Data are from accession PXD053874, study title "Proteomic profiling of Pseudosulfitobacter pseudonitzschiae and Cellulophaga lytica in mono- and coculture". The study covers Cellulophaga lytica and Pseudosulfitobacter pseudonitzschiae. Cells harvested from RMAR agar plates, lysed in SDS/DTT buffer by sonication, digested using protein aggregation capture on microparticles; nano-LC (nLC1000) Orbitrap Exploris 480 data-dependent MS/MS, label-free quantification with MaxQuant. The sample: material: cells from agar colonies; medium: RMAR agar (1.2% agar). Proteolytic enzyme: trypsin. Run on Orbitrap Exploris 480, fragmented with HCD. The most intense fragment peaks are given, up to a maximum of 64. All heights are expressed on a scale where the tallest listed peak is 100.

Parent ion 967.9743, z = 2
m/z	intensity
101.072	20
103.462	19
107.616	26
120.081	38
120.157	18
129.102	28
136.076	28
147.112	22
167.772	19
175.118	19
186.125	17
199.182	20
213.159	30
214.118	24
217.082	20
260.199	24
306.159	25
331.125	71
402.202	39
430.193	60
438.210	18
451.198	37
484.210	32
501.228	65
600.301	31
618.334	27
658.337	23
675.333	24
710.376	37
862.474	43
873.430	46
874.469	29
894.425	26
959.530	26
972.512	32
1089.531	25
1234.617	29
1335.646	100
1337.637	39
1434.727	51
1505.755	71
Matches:
1. TDNVAVTDFVYSSELFK - 99%
Calculated monoisotopic mass: 1933.9309 Da; Mass error: +1.6 ppm; Bond coverage: 10 of 16; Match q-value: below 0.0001; Source protein: Sulfate-transporting ATPase (Celly_2078, F0REC4); Protein positions: 228-244; Taxon: Cellulophaga lytica; Measured neutral mass: 1933.934 Da; Stretches of unproven order: T1-D2, D8-F9, S12-F16
Fragment ions: 120.081 imm F; 129.102 y1-H2O; 136.076 imm Y; 147.112 y1; 186.125 int. NV-CO; 214.118 int. NV; 217.082 b2; 331.125 b3; 430.193 b4; 484.210 b5-NH3; 501.228 b5; 600.301 b6; 710.376 y6; 873.430 y7; 972.512 y8; 1234.617 y10; 1335.646 y11; 1434.727 y12; 1505.755 y13